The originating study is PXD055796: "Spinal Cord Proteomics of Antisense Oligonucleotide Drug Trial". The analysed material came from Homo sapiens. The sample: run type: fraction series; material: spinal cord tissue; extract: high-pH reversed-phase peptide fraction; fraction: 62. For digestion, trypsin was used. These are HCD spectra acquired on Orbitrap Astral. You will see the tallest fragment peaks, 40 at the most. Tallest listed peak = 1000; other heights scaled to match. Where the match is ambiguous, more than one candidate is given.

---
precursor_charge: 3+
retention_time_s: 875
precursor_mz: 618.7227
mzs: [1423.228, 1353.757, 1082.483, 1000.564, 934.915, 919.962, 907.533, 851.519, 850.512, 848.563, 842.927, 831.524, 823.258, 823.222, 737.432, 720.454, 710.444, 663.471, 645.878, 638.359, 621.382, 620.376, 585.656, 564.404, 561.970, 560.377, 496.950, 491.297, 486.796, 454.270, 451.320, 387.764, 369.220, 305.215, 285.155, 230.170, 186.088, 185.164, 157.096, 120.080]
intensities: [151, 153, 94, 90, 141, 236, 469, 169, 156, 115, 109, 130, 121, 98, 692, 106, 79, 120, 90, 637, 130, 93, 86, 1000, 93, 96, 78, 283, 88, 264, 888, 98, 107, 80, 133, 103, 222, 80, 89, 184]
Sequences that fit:
1) [TMTpro]-WFVLGVGQVIK[TMTpro]	99%
Modifications: a TMTpro tag on the N-terminus and a TMTpro tag on K11
Calculated mass: 1853.1424 Da
Precursor mass error: +2.1 ppm
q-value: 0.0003
Protein match: Peptidyl-prolyl cis-trans isomerase FKBP7 (FKBP7, Q9Y680)
Protein's organism: Homo sapiens
Precursor neutral mass: 1853.146 Da
Annotated peaks: 120.080 = F immonium; 157.096 = internal-GV; 186.088 = internal-GQ; 285.155 = internal-VGQ; 305.215 = intact tag; 451.320 = y1; 491.297 = b1; 564.404 = y2; 638.359 = b2; 663.471 = y3; 737.432 = b3; 831.524 = y5-NH3; 848.563 = y5; 850.512 = b4; 851.519 = b4 isotope; 907.533 = b5